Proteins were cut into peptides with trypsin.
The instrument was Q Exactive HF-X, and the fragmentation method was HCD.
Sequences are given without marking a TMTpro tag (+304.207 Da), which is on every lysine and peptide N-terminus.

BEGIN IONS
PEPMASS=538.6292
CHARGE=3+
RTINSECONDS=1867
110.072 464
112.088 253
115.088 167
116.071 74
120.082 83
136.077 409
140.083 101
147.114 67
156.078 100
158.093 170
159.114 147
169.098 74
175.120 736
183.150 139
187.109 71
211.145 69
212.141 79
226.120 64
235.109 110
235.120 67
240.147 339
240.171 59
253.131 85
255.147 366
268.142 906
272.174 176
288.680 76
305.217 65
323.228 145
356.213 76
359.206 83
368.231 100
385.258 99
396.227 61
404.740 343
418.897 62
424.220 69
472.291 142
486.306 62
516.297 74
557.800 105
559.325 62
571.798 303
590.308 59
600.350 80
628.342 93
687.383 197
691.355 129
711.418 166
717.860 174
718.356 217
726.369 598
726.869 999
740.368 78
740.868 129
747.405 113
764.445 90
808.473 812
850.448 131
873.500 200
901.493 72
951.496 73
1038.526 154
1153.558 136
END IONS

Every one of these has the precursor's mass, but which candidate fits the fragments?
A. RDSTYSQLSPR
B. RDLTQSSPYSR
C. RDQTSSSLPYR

The answer is A.

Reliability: 0.99
Fragment assignments:
y1 175.12
imm(Y) 136.08
y2-NH3 255.15
b7 2+ 571.80
imm(R-NH3) 112.09
y6 687.38
y2 272.17
y1-NH3 158.09
y9 1038.53
y4 472.29
y10 1153.56
y7 850.45
b4-NH3 747.41
b8 2+ 628.34
y3 359.21
y5 600.35
b2 2+ 288.68
y8 951.50
whole tag 305.22
b2-NH3 559.33